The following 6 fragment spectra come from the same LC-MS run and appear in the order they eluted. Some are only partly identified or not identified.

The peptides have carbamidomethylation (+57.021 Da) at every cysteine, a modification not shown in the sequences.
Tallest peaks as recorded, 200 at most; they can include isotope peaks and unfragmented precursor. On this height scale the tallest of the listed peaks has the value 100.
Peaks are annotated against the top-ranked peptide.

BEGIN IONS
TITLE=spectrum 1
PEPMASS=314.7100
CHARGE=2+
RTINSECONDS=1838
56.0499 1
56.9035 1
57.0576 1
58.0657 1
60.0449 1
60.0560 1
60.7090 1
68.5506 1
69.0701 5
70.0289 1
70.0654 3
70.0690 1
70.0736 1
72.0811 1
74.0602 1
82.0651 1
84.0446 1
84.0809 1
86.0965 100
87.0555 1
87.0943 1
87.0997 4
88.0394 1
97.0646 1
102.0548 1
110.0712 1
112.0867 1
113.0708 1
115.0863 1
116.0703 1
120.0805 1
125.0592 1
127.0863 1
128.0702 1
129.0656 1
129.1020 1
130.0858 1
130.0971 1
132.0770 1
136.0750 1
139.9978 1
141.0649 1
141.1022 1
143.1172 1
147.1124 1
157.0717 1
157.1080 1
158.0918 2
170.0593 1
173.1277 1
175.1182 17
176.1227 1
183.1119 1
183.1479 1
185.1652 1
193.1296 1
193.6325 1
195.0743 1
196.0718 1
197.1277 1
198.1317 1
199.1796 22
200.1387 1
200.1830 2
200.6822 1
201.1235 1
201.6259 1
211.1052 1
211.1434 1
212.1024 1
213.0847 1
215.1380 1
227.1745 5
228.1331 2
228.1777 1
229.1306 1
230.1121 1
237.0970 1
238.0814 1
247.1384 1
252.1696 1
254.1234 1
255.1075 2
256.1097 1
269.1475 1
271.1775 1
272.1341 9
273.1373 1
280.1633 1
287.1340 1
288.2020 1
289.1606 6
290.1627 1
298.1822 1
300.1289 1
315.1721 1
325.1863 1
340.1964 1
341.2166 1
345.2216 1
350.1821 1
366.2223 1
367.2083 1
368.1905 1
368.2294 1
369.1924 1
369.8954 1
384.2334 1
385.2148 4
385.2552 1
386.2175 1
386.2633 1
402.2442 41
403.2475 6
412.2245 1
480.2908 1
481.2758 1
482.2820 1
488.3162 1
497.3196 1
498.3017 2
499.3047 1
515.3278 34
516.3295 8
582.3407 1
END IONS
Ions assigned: no assignments
Candidate peptides: unassigned

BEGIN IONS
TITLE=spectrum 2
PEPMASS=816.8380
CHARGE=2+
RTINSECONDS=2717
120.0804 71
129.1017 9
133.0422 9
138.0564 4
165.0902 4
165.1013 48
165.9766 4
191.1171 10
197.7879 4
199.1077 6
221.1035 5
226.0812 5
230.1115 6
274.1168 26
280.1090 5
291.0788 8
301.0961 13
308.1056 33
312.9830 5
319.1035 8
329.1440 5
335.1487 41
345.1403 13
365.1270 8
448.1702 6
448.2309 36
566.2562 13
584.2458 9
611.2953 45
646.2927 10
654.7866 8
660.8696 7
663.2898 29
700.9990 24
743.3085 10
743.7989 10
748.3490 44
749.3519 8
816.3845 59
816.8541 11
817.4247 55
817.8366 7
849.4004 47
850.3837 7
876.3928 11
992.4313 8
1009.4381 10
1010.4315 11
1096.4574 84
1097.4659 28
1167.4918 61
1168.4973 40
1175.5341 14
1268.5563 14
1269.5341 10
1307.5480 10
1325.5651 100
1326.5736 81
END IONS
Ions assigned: no assignments
Candidate peptides: unassigned

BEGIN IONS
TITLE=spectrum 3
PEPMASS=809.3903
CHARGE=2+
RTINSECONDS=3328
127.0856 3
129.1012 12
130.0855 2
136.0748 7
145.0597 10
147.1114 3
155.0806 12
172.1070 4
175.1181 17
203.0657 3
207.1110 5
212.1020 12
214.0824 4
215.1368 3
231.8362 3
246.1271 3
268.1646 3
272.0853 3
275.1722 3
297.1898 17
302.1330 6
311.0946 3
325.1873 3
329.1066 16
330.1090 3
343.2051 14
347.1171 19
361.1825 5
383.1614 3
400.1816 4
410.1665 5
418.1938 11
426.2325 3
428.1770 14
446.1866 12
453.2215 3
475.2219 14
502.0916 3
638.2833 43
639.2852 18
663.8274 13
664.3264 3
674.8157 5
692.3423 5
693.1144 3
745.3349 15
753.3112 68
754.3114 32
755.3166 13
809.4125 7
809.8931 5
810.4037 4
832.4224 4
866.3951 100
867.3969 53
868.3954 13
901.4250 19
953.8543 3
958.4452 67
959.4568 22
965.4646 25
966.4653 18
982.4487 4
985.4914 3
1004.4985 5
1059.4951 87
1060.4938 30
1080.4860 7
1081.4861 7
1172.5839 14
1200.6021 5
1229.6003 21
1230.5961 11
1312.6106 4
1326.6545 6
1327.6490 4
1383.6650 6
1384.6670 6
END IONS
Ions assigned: no assignments
Candidate peptides: unknown

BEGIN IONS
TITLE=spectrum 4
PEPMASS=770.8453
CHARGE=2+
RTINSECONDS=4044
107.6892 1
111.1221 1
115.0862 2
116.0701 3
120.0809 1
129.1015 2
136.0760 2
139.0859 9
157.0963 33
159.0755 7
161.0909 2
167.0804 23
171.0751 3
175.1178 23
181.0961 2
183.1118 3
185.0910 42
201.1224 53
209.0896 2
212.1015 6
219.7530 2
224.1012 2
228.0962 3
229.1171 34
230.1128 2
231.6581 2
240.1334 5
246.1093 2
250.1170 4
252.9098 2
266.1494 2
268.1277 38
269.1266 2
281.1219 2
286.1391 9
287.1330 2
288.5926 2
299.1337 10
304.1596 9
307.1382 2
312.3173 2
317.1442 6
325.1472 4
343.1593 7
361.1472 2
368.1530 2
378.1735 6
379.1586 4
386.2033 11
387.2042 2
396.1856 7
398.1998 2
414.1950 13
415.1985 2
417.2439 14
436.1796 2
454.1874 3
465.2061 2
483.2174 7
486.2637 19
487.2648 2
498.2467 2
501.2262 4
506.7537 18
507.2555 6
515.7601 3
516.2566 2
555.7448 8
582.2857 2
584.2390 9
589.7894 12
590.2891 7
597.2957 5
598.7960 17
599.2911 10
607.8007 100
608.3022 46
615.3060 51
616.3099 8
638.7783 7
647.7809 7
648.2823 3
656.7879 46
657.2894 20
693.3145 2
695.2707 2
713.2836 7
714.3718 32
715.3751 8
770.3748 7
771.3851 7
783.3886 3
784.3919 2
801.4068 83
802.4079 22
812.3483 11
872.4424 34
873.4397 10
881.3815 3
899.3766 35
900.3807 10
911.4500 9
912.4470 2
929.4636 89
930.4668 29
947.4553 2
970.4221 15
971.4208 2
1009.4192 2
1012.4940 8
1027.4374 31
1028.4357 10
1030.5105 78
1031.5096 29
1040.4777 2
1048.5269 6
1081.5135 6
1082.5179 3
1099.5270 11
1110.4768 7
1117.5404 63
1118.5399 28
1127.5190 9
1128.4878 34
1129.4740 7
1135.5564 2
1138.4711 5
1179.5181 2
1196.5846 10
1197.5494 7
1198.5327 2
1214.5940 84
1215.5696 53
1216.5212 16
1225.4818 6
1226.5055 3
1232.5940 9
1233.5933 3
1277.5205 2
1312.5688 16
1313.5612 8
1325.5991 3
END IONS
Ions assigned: no assignments
Candidate peptides: no confident match

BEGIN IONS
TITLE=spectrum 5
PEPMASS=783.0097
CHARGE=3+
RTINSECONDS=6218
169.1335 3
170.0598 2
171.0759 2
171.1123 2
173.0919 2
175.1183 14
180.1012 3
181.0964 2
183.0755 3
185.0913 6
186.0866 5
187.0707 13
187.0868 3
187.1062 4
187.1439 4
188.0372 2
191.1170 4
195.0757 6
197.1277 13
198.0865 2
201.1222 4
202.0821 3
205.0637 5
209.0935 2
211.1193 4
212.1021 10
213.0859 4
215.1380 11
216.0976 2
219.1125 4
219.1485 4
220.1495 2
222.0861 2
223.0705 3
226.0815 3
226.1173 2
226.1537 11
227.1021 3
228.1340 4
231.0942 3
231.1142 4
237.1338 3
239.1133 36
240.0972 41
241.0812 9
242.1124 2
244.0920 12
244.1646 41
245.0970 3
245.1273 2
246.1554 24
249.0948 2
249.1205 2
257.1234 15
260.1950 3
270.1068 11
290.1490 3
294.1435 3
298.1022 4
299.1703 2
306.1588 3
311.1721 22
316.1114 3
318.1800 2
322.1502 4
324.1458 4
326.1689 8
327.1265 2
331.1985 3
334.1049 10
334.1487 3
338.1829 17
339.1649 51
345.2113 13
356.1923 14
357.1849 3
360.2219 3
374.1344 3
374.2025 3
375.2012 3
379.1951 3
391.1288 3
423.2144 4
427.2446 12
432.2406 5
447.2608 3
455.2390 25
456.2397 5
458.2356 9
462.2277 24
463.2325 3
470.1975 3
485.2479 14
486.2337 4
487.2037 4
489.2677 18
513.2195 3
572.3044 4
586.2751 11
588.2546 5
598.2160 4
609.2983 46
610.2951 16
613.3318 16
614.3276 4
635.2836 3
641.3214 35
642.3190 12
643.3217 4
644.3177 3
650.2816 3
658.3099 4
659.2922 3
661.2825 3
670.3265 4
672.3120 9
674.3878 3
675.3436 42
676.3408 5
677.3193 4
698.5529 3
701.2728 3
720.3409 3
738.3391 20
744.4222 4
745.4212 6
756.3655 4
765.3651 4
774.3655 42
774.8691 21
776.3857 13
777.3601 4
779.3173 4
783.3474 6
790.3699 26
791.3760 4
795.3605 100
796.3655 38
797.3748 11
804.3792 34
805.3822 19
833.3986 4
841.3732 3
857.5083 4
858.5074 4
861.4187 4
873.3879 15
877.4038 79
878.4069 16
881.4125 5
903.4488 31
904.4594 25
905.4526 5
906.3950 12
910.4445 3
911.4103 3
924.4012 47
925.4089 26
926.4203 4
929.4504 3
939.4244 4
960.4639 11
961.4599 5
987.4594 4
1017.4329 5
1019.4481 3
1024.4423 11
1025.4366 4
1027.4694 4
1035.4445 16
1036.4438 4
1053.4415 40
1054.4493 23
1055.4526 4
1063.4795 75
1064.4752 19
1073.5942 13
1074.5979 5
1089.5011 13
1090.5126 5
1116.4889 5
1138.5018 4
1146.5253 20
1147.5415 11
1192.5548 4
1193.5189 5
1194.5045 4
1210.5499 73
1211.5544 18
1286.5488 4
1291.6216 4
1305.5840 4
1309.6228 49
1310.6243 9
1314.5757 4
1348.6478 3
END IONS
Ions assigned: no assignments
Candidate peptides: none found

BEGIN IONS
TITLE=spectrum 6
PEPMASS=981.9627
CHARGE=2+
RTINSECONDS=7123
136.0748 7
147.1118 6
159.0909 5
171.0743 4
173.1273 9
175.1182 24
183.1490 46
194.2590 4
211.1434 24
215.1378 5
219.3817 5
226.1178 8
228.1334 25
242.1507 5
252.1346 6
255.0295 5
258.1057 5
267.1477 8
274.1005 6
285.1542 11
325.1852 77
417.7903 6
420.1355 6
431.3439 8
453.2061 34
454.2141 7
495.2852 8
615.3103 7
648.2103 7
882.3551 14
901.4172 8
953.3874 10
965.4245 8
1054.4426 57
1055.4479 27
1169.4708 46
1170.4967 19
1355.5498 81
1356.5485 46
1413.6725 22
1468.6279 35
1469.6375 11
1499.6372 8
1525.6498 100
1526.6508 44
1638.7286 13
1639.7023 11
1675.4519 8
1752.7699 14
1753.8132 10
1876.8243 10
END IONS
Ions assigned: no assignments
Candidate peptides: no peptide assigned

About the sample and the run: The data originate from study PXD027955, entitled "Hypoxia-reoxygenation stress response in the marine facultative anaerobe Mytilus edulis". Sampled organism(s): Mytilus edulis. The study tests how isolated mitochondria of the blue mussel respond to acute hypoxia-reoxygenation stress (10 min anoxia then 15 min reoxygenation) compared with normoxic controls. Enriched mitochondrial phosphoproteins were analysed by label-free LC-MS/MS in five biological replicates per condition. Sample conditions: material: digestive gland mitochondria; extract: phosphoprotein enrichment; treatment: normoxic control. Protease: trypsin. Spectra from Q Exactive.